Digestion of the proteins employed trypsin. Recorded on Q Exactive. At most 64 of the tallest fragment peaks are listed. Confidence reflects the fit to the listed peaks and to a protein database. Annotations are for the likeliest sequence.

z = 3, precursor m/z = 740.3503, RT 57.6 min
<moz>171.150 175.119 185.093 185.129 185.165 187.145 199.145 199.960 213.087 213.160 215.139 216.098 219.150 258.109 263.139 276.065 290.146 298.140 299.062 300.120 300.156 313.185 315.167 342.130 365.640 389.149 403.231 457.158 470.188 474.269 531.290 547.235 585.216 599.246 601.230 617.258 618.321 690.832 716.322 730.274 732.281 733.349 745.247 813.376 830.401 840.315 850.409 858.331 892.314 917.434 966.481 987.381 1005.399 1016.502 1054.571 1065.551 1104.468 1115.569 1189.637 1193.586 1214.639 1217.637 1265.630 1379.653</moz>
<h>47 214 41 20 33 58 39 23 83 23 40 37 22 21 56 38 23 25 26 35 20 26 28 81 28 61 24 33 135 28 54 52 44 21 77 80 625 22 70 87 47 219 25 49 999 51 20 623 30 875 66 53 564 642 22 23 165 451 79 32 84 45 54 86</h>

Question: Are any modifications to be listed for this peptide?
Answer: Yes: carbamidomethylation on C2.

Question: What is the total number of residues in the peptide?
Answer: 20 residues.

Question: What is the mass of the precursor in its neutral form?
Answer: 2218.029 Da, where the mass equals 3 times (m/z − 1.00728).

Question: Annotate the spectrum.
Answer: int VV-CO = 171.15 | y1 = 175.12 | int SP = 185.09 | int AI = 185.13 | int VV = 199.15 | int DP = 213.09 | int SGA = 216.10 | int EQ = 258.11 | int C[+57.0215]D = 276.07 | y2 = 290.15 | int SPD = 300.12 | int AID = 300.16 | int PDE = 342.13 | b3 = 389.15 | y3 = 403.23 | int DPDE = 457.16 | int PDEQ = 470.19 | y4 = 474.27 | y5 = 531.29 | b5 = 601.23 | int PDEQF = 617.26 | y6 = 618.32 | y7-NH3 = 716.32 | b6 = 730.27 | y7 = 733.35 | y8-NH3 = 813.38 | y8 = 830.40 | b7-H2O = 840.32 | b7 = 858.33 | y9 = 917.43 | b8-H2O = 987.38 | b8 = 1005.40 | y10 = 1016.50 | b9 = 1104.47 | y11 = 1115.57 | y12 = 1214.64

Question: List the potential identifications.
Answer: LC[+57.0215]DPDEQFVVVSPDSGAIDR
P(correct): 0.99